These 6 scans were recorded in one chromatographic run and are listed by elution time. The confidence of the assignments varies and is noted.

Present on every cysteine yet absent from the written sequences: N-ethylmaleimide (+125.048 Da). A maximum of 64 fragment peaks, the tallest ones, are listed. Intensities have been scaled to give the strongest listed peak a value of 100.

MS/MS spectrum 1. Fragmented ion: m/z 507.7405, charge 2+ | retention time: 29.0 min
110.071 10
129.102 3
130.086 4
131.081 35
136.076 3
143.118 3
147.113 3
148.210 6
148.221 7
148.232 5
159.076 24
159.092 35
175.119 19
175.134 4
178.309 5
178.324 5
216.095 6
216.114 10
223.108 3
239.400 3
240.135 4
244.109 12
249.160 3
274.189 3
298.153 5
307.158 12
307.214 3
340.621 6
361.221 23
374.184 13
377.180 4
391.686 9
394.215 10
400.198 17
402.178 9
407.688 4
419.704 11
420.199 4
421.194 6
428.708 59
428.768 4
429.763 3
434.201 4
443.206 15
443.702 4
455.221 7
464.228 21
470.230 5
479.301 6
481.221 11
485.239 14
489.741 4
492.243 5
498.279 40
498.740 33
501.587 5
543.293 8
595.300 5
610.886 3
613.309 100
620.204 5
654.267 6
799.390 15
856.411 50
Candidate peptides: {"SAGWDHSVR": "almost certain"}
Calculated monoisotopic mass: 1013.4679 Da; Cleavages seen: 8 of 8; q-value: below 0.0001; Measured neutral mass: 1013.466 Da
Peak labels:
m/z 110.07: imm H
m/z 131.08: a2
m/z 159.08: b2
m/z 159.09: imm W
m/z 175.12: y1
m/z 216.11: internal GW-28
m/z 244.11: internal GW
m/z 274.19: y2
m/z 298.15: y5-18^2+
m/z 307.16: y5^2+
m/z 361.22: y3
m/z 374.18: a4
m/z 391.69: y6-17^2+
m/z 400.20: y6^2+
m/z 402.18: b4
m/z 419.70: y7-18^2+
m/z 420.20: y7-17^2+
m/z 428.71: y7^2+
m/z 455.22: y8-18^2+
m/z 464.23: y8^2+
m/z 498.28: y4
m/z 498.74: parent-18^2+
m/z 595.30: y5-18
m/z 613.31: y5
m/z 654.27: b6
m/z 799.39: y6
m/z 856.41: y7

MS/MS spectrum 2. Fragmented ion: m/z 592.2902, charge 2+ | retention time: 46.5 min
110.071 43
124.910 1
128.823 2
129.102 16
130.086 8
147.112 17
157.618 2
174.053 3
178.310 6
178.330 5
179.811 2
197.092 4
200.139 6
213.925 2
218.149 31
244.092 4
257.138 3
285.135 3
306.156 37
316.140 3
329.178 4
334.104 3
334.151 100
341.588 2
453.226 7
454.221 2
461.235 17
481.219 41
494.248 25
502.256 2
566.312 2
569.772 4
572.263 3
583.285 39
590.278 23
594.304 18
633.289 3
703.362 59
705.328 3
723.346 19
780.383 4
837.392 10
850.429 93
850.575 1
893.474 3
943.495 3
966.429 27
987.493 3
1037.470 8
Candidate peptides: {"VD(-h2o)HFLENEAK": "highly likely"}
Calculated monoisotopic mass: 1182.5669 Da; Cleavages seen: 8 of 9; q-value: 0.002; Measured neutral mass: 1182.566 Da
Peak labels:
m/z 110.07: imm H
m/z 129.10: y1-18
m/z 130.09: y1-17
m/z 147.11: y1
m/z 197.09: b2
m/z 200.14: y2-18
m/z 218.15: y2
m/z 244.09: internal EN
m/z 257.14: internal HF-28
m/z 285.14: internal HF
m/z 306.16: a3
m/z 316.14: b3-18
m/z 329.18: y3-18
m/z 334.15: b3
m/z 453.23: a4
m/z 461.24: y4
m/z 481.22: b4
m/z 494.25: y8^2+
m/z 566.31: a5
m/z 572.26: y5-18
m/z 583.29: parent-18^2+
m/z 590.28: y5
m/z 594.30: b5
m/z 703.36: y6
m/z 723.35: b6
m/z 837.39: b7
m/z 850.43: y7
m/z 966.43: b8
m/z 987.49: y8
m/z 1037.47: b9

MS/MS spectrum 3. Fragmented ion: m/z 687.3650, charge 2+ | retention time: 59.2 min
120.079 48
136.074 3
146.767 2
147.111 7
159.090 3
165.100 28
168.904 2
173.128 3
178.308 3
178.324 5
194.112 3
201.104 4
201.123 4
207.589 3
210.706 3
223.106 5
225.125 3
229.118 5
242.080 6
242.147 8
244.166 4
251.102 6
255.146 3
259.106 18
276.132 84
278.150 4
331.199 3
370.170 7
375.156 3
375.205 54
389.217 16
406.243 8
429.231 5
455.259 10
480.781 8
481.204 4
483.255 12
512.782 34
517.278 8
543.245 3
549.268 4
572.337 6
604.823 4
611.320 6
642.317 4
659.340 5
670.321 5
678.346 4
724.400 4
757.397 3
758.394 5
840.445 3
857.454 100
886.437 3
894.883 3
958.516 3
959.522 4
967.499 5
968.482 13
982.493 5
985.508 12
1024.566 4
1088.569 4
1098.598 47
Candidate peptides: {"FQLQPTNGIPMK": "almost certain"}
Calculated monoisotopic mass: 1372.7173 Da; Cleavages seen: 7 of 11; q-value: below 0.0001; Measured neutral mass: 1372.715 Da
Peak labels:
m/z 120.08: imm F
m/z 147.11: y1
m/z 242.15: internal QL
m/z 259.11: b2-17
m/z 276.13: b2
m/z 278.15: y2
m/z 370.17: internal PTNG
m/z 375.21: y3
m/z 389.22: b3
m/z 429.23: y8^2+
m/z 483.26: internal PTNGI
m/z 517.28: b4
m/z 604.82: y11-18^2+
m/z 642.32: y6-17
m/z 857.45: y8
m/z 886.44: b8
m/z 967.50: y9-18
m/z 968.48: y9-17
m/z 982.49: b9-17
m/z 985.51: y9
m/z 1098.60: y10

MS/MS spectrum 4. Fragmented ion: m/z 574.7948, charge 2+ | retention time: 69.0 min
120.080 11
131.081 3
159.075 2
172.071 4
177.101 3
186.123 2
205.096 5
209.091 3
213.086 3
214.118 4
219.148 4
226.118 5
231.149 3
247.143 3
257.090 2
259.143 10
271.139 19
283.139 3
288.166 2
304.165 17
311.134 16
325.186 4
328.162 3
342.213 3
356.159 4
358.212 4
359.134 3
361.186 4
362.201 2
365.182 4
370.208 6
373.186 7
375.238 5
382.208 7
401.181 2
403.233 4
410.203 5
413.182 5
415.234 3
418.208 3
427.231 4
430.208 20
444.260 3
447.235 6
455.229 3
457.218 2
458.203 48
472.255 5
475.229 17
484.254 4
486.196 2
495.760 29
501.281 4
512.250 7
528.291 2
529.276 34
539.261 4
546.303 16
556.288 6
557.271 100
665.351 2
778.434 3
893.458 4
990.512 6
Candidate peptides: {"SAPDLLEEFK": "about even"}
Measured neutral mass: 1147.575 Da
Peak labels:
m/z 120.08: imm F
m/z 131.08: a2
m/z 159.08: b2
m/z 447.24: y7^2+
m/z 495.76: y8^2+
m/z 665.35: y5
m/z 778.43: y6
m/z 893.46: y7
m/z 990.51: y8

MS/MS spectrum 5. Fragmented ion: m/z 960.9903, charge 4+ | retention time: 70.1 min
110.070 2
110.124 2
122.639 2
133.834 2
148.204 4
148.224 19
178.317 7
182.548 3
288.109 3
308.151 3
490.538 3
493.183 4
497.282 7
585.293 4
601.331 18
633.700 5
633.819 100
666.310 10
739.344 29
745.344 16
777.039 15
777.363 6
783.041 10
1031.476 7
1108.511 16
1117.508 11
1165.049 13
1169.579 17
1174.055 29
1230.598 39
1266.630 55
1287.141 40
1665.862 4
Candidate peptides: {"LVMHYVSEHVENAGVHSGDATLILPPQDLDPETVR picked at isotope +2": "about even"}
Measured neutral mass: 3839.932 Da (M+2 peak)
Peak labels:
m/z 110.07: imm H
m/z 585.29: y10^2+
m/z 601.33: y5
m/z 633.82: y11^2+
m/z 666.31: internal PPQDLD
m/z 745.34: b21^3+
m/z 783.04: b22^3+
m/z 1031.48: b19^2+
m/z 1108.51: b21-18^2+
m/z 1117.51: b21^2+
m/z 1165.05: b22-18^2+
m/z 1169.58: y10
m/z 1174.06: b22^2+
m/z 1230.60: b23^2+
m/z 1266.63: y11
m/z 1287.14: b24^2+

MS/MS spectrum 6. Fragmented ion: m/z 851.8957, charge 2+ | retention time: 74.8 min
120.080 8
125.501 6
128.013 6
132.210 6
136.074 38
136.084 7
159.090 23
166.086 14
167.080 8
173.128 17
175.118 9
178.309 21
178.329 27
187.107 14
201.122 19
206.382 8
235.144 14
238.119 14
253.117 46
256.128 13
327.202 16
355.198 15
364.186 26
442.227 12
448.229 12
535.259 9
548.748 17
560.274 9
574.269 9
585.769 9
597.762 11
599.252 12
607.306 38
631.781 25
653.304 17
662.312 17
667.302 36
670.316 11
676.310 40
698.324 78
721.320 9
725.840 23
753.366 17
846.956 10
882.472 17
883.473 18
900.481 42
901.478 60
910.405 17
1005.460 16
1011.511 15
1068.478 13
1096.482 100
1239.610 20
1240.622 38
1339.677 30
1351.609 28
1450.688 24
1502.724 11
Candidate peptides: {"YSPHNVPDWPSAVSF": "almost certain"}
Calculated monoisotopic mass: 1701.7787 Da; Cleavages seen: 7 of 14; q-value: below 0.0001; Measured neutral mass: 1701.777 Da
Peak labels:
m/z 120.08: imm F
m/z 136.07: imm Y
m/z 159.09: imm W
m/z 166.09: y1
m/z 187.11: internal VS
m/z 238.12: internal PSA-18
m/z 253.12: y2
m/z 256.13: internal PSA
m/z 355.20: internal PSAV
m/z 442.23: internal PSAVS
m/z 448.23: internal PHNV
m/z 548.75: b9^2+
m/z 599.25: b5
m/z 607.31: y6
m/z 631.78: b11-18^2+
m/z 667.30: b12-18^2+
m/z 676.31: b12^2+
m/z 698.32: b6
m/z 725.84: b13^2+
m/z 910.41: b8
m/z 1005.46: y9
m/z 1096.48: b9
m/z 1351.61: b12
m/z 1450.69: b13

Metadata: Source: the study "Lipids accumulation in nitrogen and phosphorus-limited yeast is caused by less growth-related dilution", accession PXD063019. The study covers Yarrowia lipolytica and Rhodotorula toruloides. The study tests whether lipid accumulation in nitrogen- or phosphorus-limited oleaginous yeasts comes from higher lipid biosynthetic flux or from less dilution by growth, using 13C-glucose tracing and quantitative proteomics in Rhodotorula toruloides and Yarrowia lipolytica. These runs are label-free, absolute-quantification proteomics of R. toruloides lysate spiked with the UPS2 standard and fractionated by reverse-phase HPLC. Sample conditions: strain: IFO0880; material: cells; method: label-free data-dependent acquisition, Orbitrap Fusion Lumos. Peptides were generated by digestion with trypsin. Fragmentation used: HCD.